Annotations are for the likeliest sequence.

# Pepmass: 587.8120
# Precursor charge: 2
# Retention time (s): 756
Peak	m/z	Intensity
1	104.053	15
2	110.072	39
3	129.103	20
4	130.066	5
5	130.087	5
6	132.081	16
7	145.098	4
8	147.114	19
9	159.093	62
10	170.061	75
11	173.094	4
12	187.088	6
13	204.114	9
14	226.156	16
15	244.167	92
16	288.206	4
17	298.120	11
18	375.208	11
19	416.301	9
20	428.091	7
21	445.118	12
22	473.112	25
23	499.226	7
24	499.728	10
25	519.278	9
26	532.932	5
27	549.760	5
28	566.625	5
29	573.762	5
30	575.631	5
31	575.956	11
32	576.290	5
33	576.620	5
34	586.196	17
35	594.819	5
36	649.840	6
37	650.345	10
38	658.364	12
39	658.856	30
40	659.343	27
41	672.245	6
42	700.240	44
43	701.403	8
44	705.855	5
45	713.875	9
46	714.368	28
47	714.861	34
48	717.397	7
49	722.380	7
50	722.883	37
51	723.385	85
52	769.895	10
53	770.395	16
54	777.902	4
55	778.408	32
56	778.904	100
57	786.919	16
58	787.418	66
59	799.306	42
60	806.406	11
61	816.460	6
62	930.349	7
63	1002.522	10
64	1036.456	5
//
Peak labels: 717.40 is y6, 816.46 is y7, 1002.52 is y9, 173.09 is b2, 145.10 is a2
Proposed peptides:
  TAGEVQTLAER (confidence 90%)
Mods: none
Share of listed intensity explained: 2%
Backbone bonds with an ion: 3 of 10
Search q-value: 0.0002
Source protein: Acetolactate synthase (DEACI_2360, A0A8S0VX83)
Residues: 218-228
Species: Acididesulfobacillus acetoxydans
Measured neutral mass: 1173.609 Da
Order taken from the database: T1-A2, G3-E4, Q6-R11

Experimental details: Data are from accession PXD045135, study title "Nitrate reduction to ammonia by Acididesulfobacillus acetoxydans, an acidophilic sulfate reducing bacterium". This sample is of Acididesulfobacillus acetoxydans origin. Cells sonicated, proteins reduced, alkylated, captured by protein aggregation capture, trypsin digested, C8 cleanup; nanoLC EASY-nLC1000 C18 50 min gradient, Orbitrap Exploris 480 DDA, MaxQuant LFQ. Sample details: strain: DSM 29876; material: cells; medium: anoxic basal medium with glycerol and yeast extract; time: mid-exponential phase; treatment: nitrate as electron acceptor (20 mM nitrate). Cleaved with trypsin. Data were collected with HCD fragmentation on Orbitrap Exploris 480.